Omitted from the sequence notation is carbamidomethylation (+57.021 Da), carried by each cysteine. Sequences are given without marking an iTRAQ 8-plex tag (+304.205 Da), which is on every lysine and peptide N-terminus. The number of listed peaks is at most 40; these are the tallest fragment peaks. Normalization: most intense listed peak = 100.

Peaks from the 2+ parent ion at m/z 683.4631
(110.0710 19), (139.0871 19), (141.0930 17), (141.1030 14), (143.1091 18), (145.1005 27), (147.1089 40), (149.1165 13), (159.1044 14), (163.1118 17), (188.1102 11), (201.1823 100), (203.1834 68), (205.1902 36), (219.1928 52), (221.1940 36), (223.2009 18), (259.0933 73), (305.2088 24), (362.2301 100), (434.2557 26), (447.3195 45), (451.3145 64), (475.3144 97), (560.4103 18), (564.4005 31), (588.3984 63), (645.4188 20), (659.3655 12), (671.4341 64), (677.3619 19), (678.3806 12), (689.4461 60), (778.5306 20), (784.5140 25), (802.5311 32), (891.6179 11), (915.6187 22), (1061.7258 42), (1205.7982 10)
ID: GLLTLLK - more likely than not, 65%; or GLLTILK - less likely, 35%
I/L variants: identical fragment masses.
Observed mass: 1364.912 Da
Fragment ions, assuming the first: 305.2088 [tag ion], 362.2301 [b1+], 447.3195 [a2+], 451.3145 [y1+], 475.3144 [b2+], 560.4103 [a3+], 564.4005 [y2+], 588.3984 [b3+], 671.4341 [b4-H2O+], 689.4461 [b4+], 778.5306 [y4+], 784.5140 [b5-H2O+], 802.5311 [b5+], 891.6179 [y5+], 915.6187 [b6+]

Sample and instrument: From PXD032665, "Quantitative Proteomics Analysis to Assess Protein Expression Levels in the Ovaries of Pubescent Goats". The sample derives from Capra hircus. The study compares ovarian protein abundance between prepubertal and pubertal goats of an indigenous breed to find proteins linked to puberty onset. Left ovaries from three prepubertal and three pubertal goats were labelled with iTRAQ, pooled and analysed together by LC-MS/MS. The protein sample was treated with trypsin for digestion. Instrument: Q Exactive HF.